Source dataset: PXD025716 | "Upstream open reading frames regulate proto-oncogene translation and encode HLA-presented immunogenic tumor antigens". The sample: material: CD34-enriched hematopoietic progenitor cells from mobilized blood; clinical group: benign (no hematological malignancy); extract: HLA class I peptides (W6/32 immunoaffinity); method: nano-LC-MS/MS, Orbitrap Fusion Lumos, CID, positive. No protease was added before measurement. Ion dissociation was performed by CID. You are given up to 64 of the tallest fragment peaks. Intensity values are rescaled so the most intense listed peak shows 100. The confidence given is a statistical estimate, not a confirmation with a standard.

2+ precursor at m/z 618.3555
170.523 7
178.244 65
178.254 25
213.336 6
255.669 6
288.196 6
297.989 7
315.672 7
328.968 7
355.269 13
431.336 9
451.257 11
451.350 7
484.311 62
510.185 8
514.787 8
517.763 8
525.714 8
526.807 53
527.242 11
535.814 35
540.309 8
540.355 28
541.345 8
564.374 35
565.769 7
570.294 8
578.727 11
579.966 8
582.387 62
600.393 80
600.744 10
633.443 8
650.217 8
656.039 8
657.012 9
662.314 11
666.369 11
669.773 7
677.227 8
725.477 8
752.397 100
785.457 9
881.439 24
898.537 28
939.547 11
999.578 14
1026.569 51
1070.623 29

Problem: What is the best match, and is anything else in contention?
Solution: KLIEPGFLTAF
Chance of being right: 99%
Close rivals: -

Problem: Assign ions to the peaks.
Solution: b3 355.269 | y4 451.257 | b4 484.311 | b10-H2O²⁺ 526.807 | b10²⁺ 535.814 | y7 752.397 | b7 785.457 | y8 881.439 | b8 898.537 | b9 999.578 | b10 1070.623

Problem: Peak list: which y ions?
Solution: y4, y7 and y8.

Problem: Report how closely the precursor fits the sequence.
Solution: That is an error of +0.2 ppm, since the calculated m/z is 618.3554.

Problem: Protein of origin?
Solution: Meiotic recombination protein DMC1/LIM15 homolog (DMC1, Q14565), residues 79 to 89.